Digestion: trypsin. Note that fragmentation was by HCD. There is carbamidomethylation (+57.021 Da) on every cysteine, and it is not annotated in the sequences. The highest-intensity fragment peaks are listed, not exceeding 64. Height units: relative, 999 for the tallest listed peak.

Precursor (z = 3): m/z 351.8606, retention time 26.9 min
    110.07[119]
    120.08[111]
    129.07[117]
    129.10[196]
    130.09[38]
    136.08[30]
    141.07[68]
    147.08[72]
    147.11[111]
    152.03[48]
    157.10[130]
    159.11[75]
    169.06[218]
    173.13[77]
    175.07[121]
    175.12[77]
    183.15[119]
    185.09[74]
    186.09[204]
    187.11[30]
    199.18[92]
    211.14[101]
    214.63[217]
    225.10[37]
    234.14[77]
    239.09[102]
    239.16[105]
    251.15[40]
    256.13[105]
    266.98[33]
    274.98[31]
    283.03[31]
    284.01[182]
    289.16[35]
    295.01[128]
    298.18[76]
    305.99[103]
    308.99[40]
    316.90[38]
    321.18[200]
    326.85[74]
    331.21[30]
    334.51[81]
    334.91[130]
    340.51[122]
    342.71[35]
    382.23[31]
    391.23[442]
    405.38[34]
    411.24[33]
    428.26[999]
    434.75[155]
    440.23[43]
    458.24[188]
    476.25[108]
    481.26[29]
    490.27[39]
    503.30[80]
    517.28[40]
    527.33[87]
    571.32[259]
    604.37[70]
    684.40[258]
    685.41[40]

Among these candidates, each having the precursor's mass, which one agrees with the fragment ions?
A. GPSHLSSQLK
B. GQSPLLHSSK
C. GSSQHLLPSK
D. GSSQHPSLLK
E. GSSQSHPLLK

Result: B, GQSPLLHSSK.

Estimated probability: 99%
Annotated peaks: 110.07 [immonium H] | 129.10 [y1-H2O] | 130.09 [y1-NH3] | 147.11 [y1] | 169.06 [b2-NH3] | 186.09 [b2] | 234.14 [y2] | 298.18 [SPL internal] | 321.18 [y3] | 342.71 [y6++] | 382.23 [y7-H2O++] | 391.23 [y7++] | 434.75 [y8++] | 440.23 [y4-H2O] | 458.24 [y4] | 490.27 [y9-NH3++] | 571.32 [y5] | 684.40 [y6]